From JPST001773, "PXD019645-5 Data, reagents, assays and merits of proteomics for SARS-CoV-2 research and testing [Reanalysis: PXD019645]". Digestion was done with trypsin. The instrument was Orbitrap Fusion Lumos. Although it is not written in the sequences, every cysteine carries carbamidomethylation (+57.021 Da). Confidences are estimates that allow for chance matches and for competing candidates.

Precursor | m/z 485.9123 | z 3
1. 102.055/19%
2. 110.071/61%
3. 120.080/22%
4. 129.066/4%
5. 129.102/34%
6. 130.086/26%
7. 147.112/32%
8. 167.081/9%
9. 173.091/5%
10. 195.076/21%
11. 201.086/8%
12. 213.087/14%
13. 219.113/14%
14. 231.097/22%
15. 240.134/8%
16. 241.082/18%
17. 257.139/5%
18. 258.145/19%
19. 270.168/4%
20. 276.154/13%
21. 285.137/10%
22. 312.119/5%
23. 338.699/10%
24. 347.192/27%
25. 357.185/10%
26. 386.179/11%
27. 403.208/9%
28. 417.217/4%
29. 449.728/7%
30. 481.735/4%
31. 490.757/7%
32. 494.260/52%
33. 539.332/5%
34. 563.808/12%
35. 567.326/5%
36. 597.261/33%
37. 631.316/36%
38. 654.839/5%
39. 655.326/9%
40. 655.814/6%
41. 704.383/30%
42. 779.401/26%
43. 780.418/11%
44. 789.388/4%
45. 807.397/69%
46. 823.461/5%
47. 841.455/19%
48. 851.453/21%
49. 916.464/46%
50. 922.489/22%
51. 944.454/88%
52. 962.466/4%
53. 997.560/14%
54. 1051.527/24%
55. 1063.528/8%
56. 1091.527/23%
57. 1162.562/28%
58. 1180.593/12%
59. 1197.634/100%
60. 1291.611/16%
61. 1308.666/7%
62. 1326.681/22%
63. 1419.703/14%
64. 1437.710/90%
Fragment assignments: {"y10": 1197.634, "b8-H2O": 944.454, "b7-H2O": 807.397, "H immonium": 110.071, "y4": 494.260, "y5": 631.316, "y1-H2O": 129.102, "b5-H2O": 597.261, "y1": 147.112, "b10-H2O": 1162.562, "y3": 347.192, "y1-NH3": 130.086, "b9-H2O": 1091.527, "F immonium": 120.080, "a2": 231.097, "y11": 1326.681, "y2-H2O": 258.145, "y7": 841.455, "a1": 102.055, "b2-H2O": 241.082, "b11-H2O": 1291.611, "y8": 997.560, "int. FA": 219.113, "y2": 276.154, "y9^2": 563.808, "int. HF": 285.137, "int. AER": 357.185, "y11-NH3^2": 655.326, "int. EA": 201.086, "y11-H2O": 1308.666, "b3-H2O": 312.119, "int. EA-CO": 173.091, "y11-H2O^2": 654.839, "int. HF-CO": 257.139, "b8": 962.466, "b8^2": 481.735}
Best match: EEAERPLHFAEK - near certain, 99%
Elemental formula: C64H98N18O21
Precursor mass error: -0.2 ppm
Cleavages seen: 10 of 11
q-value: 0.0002